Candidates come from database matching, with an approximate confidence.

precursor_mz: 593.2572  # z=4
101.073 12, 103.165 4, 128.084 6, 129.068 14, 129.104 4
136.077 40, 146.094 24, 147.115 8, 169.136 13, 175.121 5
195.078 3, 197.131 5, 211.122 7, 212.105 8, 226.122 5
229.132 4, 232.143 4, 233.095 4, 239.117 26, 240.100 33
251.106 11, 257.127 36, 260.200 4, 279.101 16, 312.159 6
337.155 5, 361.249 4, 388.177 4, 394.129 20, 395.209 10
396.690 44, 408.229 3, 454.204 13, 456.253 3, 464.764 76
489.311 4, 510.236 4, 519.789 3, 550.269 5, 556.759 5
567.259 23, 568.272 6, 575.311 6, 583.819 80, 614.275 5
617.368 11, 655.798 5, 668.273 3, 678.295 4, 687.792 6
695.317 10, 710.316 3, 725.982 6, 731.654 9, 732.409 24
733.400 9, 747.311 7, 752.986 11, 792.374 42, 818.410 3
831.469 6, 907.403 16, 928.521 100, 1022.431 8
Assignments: y1 +R = 175.12; y6 = 818.41; y8++ +FM[+15.9949] = 556.76; y9++ +D = 614.28; y10++ +M[+15.9949] = 687.79; y19+++ = 752.99; b7 = 710.32; y10-CH4SO++ = 655.80; imm. Q = 101.07
Ranked matches:
#1 IGETHDGASQM[+15.9949]DFM[+15.9949]EQEKER (fairly high, 90%)
Mods: oxidation on M11 and oxidation on M14
Error: +4.1 ppm
Intensity explained: 6%
Cleavages seen: 7 of 19
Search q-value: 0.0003
Measured neutral mass: 2369.000 Da
Residues whose order the peaks leave open: G2-G7, A8-Q10, F13-M14, E15-E19
Further peaks fit a co-eluting peptide: QQPVDQQTLK/2 at m/z 592.83, with y1 = 147.12; b2 = 257.13; y2 = 260.20; y3 = 361.25; y4 = 489.31; y5 = 617.37; y7 = 831.47; y8 = 928.52

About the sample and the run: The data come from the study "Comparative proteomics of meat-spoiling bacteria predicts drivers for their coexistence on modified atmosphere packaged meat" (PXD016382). Sample details: material: bacterial cells; medium: meat simulation medium; time: exponential growth phase. The enzyme used for digestion was trypsin. Precursors were fragmented using HCD; instrument: Q Exactive HF-X.